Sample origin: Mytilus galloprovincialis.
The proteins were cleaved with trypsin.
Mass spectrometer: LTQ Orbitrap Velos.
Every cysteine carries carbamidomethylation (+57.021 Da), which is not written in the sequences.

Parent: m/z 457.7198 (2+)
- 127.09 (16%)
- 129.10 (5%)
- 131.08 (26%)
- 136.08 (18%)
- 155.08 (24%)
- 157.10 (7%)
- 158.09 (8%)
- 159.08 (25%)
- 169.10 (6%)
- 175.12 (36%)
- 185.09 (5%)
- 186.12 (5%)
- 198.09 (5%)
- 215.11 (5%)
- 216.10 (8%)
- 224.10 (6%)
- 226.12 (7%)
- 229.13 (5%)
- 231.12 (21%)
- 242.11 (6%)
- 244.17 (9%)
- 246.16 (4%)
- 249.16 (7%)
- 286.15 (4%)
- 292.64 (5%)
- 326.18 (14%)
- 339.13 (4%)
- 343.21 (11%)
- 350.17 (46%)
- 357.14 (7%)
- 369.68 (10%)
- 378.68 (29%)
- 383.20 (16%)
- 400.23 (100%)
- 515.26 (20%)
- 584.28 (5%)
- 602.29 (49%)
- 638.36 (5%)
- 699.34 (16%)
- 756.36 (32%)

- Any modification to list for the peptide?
  No modification to report.

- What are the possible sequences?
  1) SAGPSDGPAR (99%)

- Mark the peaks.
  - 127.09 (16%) int(GP-CO)
- 129.10 (5%) none
- 131.08 (26%) a2
- 136.08 (18%) none
- 155.08 (24%) int(GP)
- 157.10 (7%) int(PS-CO)
- 158.09 (8%) y1-NH3
- 159.08 (25%) b2
- 169.10 (6%) int(PA)
- 175.12 (36%) y1
- 185.09 (5%) int(PS)
- 186.12 (5%) none
- 198.09 (5%) b3-H2O
- 215.11 (5%) none
- 216.10 (8%) b3
- 224.10 (6%) int(GPS-H2O)
- 226.12 (7%) int(AGP)
- 229.13 (5%) y2-NH3
- 231.12 (21%) none
- 242.11 (6%) int(GPS)
- 244.17 (9%) none
- 246.16 (4%) y2
- 249.16 (7%) none
- 286.15 (4%) none
- 292.64 (5%) y6-H2O²⁺
- 326.18 (14%) y3-NH3
- 339.13 (4%) none
- 343.21 (11%) y3
- 350.17 (46%) y7²⁺
- 357.14 (7%) int(GPSD)
- 369.68 (10%) y8-H2O²⁺
- 378.68 (29%) y8²⁺
- 383.20 (16%) y4-NH3
- 400.23 (100%) y4
- 515.26 (20%) y5
- 584.28 (5%) y6-H2O
- 602.29 (49%) y6
- 638.36 (5%) none
- 699.34 (16%) y7
- 756.36 (32%) y8

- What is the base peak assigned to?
  It is y4 at m/z 400.23: the last 4 residues (GPAR), charge 1+.